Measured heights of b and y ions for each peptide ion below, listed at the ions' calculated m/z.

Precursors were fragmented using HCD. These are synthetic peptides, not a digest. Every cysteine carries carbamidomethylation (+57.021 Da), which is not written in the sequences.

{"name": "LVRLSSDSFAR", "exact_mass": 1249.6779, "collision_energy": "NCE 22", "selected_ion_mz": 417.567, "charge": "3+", "x": [175.12, 185.13, 197.12, 213.16, 240.63, 241.68, 246.16, 285.19, 298.15, 328.71, 341.66, 369.26, 385.18, 386.22, 393.22, 429.74, 480.26, 482.34, 519.77, 569.30, 569.38, 595.28, 656.41, 682.32, 769.35, 771.44, 858.47, 882.43], "RelativeIntensity": [73, 22, 91, 153, 185, 16, 457, 94, 51, 39, 43, 75, 12, 303, 658, 118, 910, 83, 999, 936, 136, 346, 154, 178, 26, 313, 117, 10], "assignment": ["y(1)", "b(3)²⁺", "y(3)²⁺", "b(2)", "y(4)²⁺", "b(4)²⁺", "y(2)", "b(5)²⁺", "y(5)²⁺", "b(6)²⁺", "y(6)²⁺", "b(3)", "y(7)²⁺", "b(7)²⁺", "y(3)", "b(8)²⁺", "y(4)", "b(4)", "y(9)²⁺", "y(10)²⁺", "b(5)", "y(5)", "b(6)", "y(6)", "y(7)", "b(7)", "b(8)", "y(8)"]}

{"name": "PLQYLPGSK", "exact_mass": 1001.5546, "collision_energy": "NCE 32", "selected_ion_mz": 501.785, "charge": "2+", "x": [147.11, 211.14, 234.14, 291.17, 339.20, 388.22, 501.30, 502.27, 664.37, 792.43, 905.51], "RelativeIntensity": [282, 455, 80, 60, 213, 999, 303, 687, 248, 335, 210], "assignment": ["y(1)", "b(2)", "y(2)", "y(3)", "b(3)", "y(4)", "y(5)", "b(4)", "y(6)", "y(7)", "y(8)"]}

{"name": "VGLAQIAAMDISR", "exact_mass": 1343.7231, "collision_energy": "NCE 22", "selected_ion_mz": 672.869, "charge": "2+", "x": [175.12, 270.18, 341.22, 375.24, 469.28, 490.26, 502.76, 538.28, 582.36, 594.82, 621.30, 653.40, 692.34, 724.44, 763.38, 855.48, 876.46, 970.50, 1004.52, 1075.56], "RelativeIntensity": [21, 145, 158, 32, 211, 126, 41, 148, 303, 38, 192, 158, 406, 70, 999, 87, 545, 25, 405, 153], "assignment": ["y(1)", "b(3)", "b(4)", "y(3)", "b(5)", "y(4)", "y(9)²⁺", "y(10)²⁺", "b(6)", "y(11)²⁺", "y(5)", "b(7)", "y(6)", "b(8)", "y(7)", "b(9)", "y(8)", "b(10)", "y(9)", "y(10)"]}

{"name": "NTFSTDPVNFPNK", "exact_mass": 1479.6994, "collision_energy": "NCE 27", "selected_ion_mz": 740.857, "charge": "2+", "x": [147.11, 216.10, 261.16, 358.21, 363.17, 408.22, 450.20, 505.28, 516.26, 559.78, 619.32, 633.31, 666.27, 683.84, 718.39, 815.44, 862.39, 930.47, 976.44, 1031.52, 1118.55, 1123.51, 1265.62], "RelativeIntensity": [30, 508, 40, 489, 233, 32, 89, 224, 8, 8, 171, 92, 94, 11, 25, 999, 24, 310, 17, 375, 721, 71, 456], "assignment": ["y(1)", "b(2)", "y(2)", "y(3)", "b(3)", "y(7)²⁺", "b(4)", "y(4)", "y(9)²⁺", "y(10)²⁺", "y(5)", "y(11)²⁺", "b(6)", "y(12)²⁺", "y(6)", "y(7)", "b(8)", "y(8)", "b(9)", "y(9)", "y(10)", "b(10)", "y(11)"]}

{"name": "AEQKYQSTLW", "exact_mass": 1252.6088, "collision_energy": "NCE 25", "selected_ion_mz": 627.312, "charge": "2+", "x": [201.09, 205.10, 318.18, 329.15, 419.23, 457.24, 468.72, 506.26, 525.27, 527.27, 620.30, 748.36, 797.38, 835.39, 925.48, 936.44, 1049.53, 1053.54], "RelativeIntensity": [256, 999, 360, 103, 36, 40, 61, 60, 48, 71, 106, 257, 27, 111, 146, 409, 731, 211], "assignment": ["b(2)", "y(1)", "y(2)", "b(3)", "y(3)", "b(4)", "b(8)²⁺", "y(4)", "b(9)²⁺", "y(8)²⁺", "b(5)", "b(6)", "y(6)", "b(7)", "y(7)", "b(8)", "b(9)", "y(8)"]}

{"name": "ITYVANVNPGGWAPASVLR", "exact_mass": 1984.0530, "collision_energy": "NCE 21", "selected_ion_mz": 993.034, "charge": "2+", "x": [175.12, 215.14, 288.20, 378.20, 387.27, 474.30, 477.27, 545.34, 548.31, 555.81, 612.83, 642.39, 662.35, 662.36, 713.43, 719.38, 754.90, 761.42, 804.44, 875.46, 885.97, 899.51, 936.49, 956.53, 972.51, 1013.55, 1029.54, 1086.56, 1110.61, 1224.65, 1272.64, 1323.72, 1343.67, 1437.76, 1508.80, 1511.76, 1598.80, 1607.87, 1697.86, 1810.95], "RelativeIntensity": [79, 14, 91, 90, 46, 55, 160, 15, 121, 6, 12, 638, 144, 144, 314, 14, 60, 438, 76, 369, 87, 71, 28, 74, 22, 71, 32, 25, 999, 795, 86, 111, 155, 175, 137, 13, 7, 16, 13, 11], "assignment": ["y(1)", "b(2)", "y(2)", "b(3)", "y(3)", "y(4)", "b(4)", "y(5)", "b(5)", "y(11)²⁺", "y(12)²⁺", "y(6)", "b(6)", "y(13)²⁺", "y(7)", "y(14)²⁺", "y(15)²⁺", "b(7)", "y(16)²⁺", "b(8)", "y(17)²⁺", "y(8)", "y(18)²⁺", "y(9)", "b(9)", "y(10)", "b(10)", "b(11)", "y(11)", "y(12)", "b(12)", "y(13)", "b(13)", "y(14)", "y(15)", "b(15)", "b(16)", "y(16)", "b(17)", "b(18)"]}

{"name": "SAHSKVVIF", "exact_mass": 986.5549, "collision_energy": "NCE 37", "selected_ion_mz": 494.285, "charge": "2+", "x": [159.08, 166.09, 279.17, 296.14, 305.67, 355.20, 383.17, 511.26, 610.33, 709.40], "RelativeIntensity": [330, 999, 124, 213, 67, 51, 113, 205, 288, 224], "assignment": ["b(2)", "y(1)", "y(2)", "b(3)", "b(6)²⁺", "b(7)²⁺", "b(4)", "b(5)", "b(6)", "b(7)"]}

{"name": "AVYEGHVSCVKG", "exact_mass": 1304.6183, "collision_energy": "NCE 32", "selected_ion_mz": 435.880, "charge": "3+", "x": [171.11, 204.13, 303.20, 334.18, 393.70, 422.20, 422.21, 463.23, 486.73, 550.27, 568.26, 617.80, 649.33, 786.39, 843.40, 843.41, 972.46, 1135.52], "RelativeIntensity": [579, 855, 133, 15, 320, 646, 646, 137, 374, 765, 999, 64, 613, 165, 585, 585, 166, 30], "assignment": ["b(2)", "y(2)", "y(3)", "b(3)", "y(7)²⁺", "b(8)²⁺", "y(8)²⁺", "y(4)", "y(9)²⁺", "y(5)", "y(10)²⁺", "y(11)²⁺", "y(6)", "y(7)", "b(8)", "y(8)", "y(9)", "y(10)"]}